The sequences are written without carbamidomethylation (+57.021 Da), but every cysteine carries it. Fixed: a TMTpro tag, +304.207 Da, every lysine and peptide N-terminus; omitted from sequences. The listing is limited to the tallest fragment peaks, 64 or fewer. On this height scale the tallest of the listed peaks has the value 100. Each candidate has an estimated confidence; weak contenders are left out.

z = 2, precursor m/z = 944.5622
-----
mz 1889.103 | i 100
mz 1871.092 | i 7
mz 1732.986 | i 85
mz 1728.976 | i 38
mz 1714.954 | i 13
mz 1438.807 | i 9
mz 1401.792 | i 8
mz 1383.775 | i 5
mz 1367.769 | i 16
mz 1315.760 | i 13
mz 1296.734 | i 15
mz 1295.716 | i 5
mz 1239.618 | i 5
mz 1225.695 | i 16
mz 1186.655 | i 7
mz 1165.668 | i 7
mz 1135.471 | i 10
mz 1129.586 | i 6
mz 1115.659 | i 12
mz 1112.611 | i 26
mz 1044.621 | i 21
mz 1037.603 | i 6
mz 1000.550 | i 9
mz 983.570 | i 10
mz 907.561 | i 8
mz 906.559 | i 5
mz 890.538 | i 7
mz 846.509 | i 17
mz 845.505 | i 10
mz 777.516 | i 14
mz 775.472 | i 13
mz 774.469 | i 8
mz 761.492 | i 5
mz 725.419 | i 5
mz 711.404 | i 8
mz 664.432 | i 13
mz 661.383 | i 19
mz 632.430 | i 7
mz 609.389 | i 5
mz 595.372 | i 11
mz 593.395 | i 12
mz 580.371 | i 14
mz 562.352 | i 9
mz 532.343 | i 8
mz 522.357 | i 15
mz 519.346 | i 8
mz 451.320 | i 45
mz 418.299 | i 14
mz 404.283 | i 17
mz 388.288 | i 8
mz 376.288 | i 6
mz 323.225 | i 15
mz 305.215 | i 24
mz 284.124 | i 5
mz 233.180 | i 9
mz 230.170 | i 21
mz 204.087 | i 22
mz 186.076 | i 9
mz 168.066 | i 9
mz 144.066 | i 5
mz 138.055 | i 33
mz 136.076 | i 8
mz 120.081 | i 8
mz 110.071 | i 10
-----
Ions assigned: 451.32 [y1], 522.36 [y2], 593.40 [y3], 664.43 [y4], 777.52 [y5], 906.56 [y6], 404.28 [b1], 532.34 [b2], 661.38 [b3], 774.47 [b4], 845.51 [b5], 376.29 [a1], 110.07 [H immonium], 305.22 [cleaved tag]
Match: VQELAHELAAAK, near certain
Formula: C72[13C]14H144N18[15N]4O24
Calculated monoisotopic mass: 1887.1075 Da
Precursor error: +1.2 ppm
Explained intensity: 22%
Cleavages seen: 11 of 11
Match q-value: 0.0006
Source protein: Peroxisomal membrane protein PEX14 (Pex14, Q642G4)
Location: 184-195
Protein's organism: Rattus norvegicus
Precursor neutral mass: 1887.110 Da
Order not fixed by the main ion series: none

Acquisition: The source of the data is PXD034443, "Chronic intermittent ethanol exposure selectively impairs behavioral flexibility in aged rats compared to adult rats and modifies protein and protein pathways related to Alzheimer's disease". The material is from Rattus norvegicus. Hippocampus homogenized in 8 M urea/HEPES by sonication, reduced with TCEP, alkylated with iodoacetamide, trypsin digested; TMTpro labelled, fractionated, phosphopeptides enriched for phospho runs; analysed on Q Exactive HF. Sample conditions: material: hippocampus; time: young adult (8 weeks old at start); tmt mix: ethanol gavage and water gavage rats; fraction: 5. Digest: trypsin. Acquisition was done on Q Exactive HF.